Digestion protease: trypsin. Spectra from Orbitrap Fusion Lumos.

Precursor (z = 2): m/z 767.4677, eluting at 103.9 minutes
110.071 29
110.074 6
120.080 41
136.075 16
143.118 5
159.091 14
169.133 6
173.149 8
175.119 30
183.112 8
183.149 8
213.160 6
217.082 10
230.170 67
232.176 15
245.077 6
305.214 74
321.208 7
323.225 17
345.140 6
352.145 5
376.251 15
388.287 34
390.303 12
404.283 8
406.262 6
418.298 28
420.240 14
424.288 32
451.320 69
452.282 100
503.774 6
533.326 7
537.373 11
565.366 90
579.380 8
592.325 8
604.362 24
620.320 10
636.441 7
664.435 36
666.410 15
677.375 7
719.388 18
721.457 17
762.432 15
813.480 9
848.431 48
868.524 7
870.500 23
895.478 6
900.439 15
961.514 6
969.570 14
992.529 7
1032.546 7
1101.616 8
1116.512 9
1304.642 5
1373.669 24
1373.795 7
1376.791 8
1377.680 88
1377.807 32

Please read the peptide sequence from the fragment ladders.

The uncharged mass of the precursor at m/z 767.4677 (2+) is 1532.921 Da.

With water plus a proton (19.018) as the starting point, the y ladder from the C-terminus reads:
y1 451.320: +432.302 = K(+304.21)
y3 666.410: +215.090 = a gap, perhaps N + T, or Q + S
y4 813.480: +147.070 = F
y5 870.500: +57.020 = G
Gap from the last y ion to MH+: 663.43 = a gap (residues unknown)

The b series goes from the N-terminus, and its starting value is a proton (1.007):
b1 452.282: +451.275 = F with the terminal +304.21
b2 565.366: +113.084 = L/I
b3 664.435: +99.069 = V
b4 721.457: +57.022 = G
b5 868.524: +147.067 = F
b6 969.570: +101.046 = T
How far from the last b ion to MH+ minus water? 546.35 = a gap, perhaps K(+304.21) + N

Between the cleavages of b 969.570 and y 451.320, by the precursor mass: 114.05 = N

Match = [TMTpro]-FLVGFTNK[TMTpro], mass (calc.) = 1532.921 Da. These steps cannot tell L from I.

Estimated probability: 99%
Annotated peaks:
mz,ion
120.08,immonium F
305.21,cleaved tag
424.29,a1
451.32,y1
452.28,b1
537.37,a2
565.37,b2
636.44,a3
664.44,b3
666.41,y3
721.46,b4
813.48,y4
868.52,b5
870.50,y5
969.57,b6